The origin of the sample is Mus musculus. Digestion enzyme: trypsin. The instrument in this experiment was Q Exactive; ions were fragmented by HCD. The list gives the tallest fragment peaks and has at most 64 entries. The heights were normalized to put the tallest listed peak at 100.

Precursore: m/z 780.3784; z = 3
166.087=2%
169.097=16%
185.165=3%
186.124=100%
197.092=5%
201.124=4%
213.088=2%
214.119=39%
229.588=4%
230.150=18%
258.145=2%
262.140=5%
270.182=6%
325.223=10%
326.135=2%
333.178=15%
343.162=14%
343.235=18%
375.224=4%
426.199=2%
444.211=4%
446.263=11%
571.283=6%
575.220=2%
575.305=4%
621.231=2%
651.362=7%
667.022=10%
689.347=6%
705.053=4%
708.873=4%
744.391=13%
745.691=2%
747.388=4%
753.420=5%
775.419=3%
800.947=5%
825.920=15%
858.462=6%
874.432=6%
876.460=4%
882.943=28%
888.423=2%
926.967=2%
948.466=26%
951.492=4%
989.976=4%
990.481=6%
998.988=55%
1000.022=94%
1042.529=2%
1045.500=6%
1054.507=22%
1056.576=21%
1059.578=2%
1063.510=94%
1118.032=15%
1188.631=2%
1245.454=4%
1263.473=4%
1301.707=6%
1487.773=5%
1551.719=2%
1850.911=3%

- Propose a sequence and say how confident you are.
  NVETMNYADIERTINELGEK
Confidence: 99%
Alternatives: none in contention

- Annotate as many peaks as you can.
    186.124 a2
  197.092 b2-NH3
  214.119 b2
  258.145 y2-H2O
  326.135 b3-NH3
  333.178 y3
  343.162 b3
  426.199 b4-H2O
  444.211 b4
  446.263 y4
  575.305 y5
  651.362 y11 2+
  689.347 y6
  708.873 y12 2+
  744.391 y13 2+
  825.920 y14 2+
  874.432 y15-NH3 2+
  882.943 y15 2+
  948.466 y16 2+
  989.976 y17-H2O 2+
  990.481 y17-NH3 2+
  998.988 y17 2+
  1054.507 y18-H2O 2+
  1059.578 y9
  1063.510 y18 2+
  1188.631 y10
  1301.707 y11
  1487.773 y13

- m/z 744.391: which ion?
  That's y13 2+ at m/z 744.391, in other words the last 13 residues (ADIERTINELGEK), charge 2+.

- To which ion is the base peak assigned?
  At m/z 186.124: a2, corresponding to the first 2 residues (NV), charge 1+, minus CO.

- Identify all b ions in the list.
  b2, b3 and b4.